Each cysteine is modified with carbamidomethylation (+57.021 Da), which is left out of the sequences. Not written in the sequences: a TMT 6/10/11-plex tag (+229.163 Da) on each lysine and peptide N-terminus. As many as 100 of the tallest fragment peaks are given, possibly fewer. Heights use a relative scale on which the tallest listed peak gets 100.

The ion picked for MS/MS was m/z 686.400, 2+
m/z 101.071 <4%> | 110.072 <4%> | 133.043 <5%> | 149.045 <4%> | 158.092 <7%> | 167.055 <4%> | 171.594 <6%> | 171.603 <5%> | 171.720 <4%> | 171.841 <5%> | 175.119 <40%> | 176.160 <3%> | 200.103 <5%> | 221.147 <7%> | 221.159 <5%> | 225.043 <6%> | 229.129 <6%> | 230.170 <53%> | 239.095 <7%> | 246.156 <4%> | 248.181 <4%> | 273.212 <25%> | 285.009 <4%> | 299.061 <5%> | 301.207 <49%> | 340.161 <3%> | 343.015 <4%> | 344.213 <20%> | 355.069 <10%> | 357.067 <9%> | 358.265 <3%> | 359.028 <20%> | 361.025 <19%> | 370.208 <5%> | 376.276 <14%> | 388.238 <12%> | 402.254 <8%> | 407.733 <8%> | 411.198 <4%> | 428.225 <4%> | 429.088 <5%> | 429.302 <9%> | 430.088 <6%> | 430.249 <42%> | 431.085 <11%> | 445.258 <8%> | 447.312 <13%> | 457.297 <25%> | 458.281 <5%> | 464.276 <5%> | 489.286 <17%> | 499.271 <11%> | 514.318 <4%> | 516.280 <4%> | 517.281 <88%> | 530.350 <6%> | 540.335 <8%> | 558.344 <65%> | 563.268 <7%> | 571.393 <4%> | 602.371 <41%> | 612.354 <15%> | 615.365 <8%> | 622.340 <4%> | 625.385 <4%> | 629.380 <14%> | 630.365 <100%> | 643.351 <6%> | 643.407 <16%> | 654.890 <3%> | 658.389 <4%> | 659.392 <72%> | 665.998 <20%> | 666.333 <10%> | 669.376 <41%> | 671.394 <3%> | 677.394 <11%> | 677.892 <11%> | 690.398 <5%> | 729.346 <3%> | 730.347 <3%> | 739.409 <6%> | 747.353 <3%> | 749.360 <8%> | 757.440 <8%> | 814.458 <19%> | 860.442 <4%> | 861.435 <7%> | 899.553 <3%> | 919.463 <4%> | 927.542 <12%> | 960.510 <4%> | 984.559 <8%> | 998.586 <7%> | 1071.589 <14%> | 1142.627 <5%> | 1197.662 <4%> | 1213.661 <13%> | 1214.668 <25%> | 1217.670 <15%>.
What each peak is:
175.119,y1
246.156,y2
615.365,y6
407.733,y8 2+
464.276,y9 2+
984.559,y10
1071.589,y11
301.207,b1
388.238,b2
445.258,b3
558.344,b4
629.380,b5
757.440,b6
814.458,b7
927.542,b8
998.586,b9
1197.662,b11
158.092,y1-NH3
229.129,y2-NH3
428.225,y4-NH3
540.335,b4-H2O
273.212,a1
530.350,a4
899.553,a8
677.394,p-H2O 2+
677.892,p-NH3 2+
370.208,GLAQ internal
101.071,imm(Q)
230.170,cleaved tag
Proposed peptide: ASGLAQGIAQAR [confident]
PTMs: only the fixed ones
Formula: C55[13C]4H103N18[15N]O18
Monoisotopic mass: 1370.7833 Da
Share of listed intensity explained: 32%
Backbone bonds with an ion: 11 of 11
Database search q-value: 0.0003
Neutral mass: 1370.785 Da
Peptide ends: one end was not made by the enzyme
Stretches of unproven order: none

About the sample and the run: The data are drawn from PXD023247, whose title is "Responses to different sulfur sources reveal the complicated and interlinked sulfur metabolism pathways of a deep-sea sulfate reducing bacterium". The sample originates from Oceanidesulfovibrio marinus. Sample conditions: run type: fraction series; strain: CS1; material: cells. Cleavage enzyme: trypsin. Instrument: Q Exactive Plus; fragmentation: HCD.